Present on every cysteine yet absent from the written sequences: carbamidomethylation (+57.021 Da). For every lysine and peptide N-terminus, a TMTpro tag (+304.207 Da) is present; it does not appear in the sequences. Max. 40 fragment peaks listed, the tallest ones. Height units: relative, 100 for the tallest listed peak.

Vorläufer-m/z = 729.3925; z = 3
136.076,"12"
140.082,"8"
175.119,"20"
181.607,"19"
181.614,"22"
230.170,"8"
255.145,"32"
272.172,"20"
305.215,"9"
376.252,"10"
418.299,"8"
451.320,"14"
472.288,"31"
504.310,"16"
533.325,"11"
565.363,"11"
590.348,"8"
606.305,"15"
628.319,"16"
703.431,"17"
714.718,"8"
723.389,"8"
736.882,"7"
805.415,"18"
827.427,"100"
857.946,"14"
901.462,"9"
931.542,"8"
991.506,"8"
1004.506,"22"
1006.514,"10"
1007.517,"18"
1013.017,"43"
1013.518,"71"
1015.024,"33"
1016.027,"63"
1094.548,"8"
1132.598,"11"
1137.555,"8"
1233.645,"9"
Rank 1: LDGLVETPTGYIESLPR with a sodium ion in place of a proton (+21.982 Da); the site is not settled
Chance of being right: 90%
From protein: Nucleosome assembly protein 1-like 1 (NAP1L1, P55209)
Taxon: Homo sapiens
Observed mass: 2185.156 Da
Interpreted peaks: 175.12 y1; 272.17 y2; 472.29 y4; 1132.60 y10; 1233.65 y11; 827.43 y15^2; 418.30 b1; 533.33 b2; 590.35 b3; 703.43 b4; 255.15 y2-17; 723.39 precursor-18^3; 136.08 imm Y; 305.22 cleaved tag

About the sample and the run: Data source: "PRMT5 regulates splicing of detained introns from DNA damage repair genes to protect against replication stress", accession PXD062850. organism=Homo sapiens. The sample was digested using trypsin. Measured on Orbitrap Eclipse (HCD).